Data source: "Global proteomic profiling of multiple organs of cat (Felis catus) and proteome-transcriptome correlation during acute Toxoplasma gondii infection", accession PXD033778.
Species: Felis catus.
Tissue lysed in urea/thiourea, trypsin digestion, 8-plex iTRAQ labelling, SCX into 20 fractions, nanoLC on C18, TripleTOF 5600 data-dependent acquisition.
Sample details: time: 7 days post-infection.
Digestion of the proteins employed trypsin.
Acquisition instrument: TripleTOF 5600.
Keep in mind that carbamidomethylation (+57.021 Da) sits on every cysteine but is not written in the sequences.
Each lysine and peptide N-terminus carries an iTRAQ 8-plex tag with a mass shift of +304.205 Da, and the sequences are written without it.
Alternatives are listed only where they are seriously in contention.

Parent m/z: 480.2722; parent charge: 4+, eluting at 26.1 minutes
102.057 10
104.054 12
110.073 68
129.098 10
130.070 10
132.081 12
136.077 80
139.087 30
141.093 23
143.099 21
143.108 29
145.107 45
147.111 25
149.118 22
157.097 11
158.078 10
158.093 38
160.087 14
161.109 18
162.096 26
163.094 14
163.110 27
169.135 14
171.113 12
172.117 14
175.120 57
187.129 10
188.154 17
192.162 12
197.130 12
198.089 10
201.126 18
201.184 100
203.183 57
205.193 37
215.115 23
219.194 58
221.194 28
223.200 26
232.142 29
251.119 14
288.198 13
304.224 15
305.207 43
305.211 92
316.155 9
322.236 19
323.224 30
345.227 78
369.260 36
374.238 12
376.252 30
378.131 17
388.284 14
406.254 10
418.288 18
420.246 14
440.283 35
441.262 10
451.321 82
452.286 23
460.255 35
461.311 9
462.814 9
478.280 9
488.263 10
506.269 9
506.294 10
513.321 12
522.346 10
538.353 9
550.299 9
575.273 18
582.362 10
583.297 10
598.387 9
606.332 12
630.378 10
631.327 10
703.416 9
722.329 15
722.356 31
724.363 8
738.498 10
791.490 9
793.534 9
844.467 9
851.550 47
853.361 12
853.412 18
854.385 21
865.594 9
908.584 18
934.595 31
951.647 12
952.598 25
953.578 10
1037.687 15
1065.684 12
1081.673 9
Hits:
1. KNTIMFDDIGR 0.99
Modified residues: only the fixed ones | Calculated mass: 1917.0603 Da | Precursor error: -0.3 ppm | Share of listed intensity explained: 26% | Protein match: Ubiquitin-like domain-containing CTD phosphatase 1 (UBLCP1, A0ABI7WS28) | Species: Felis catus
Peak labels:
Imm-M 104.054
y1-NH3 158.093
y1 175.120
y2-NH3 215.115
y2 232.142
whole tag 305.211
y3 345.227
b1++ 369.260
internal FDD 378.131
y4 460.255
y5 575.273
y6 722.356
b2 851.550
b3-H2O 934.595
b3 952.598
b4 1065.684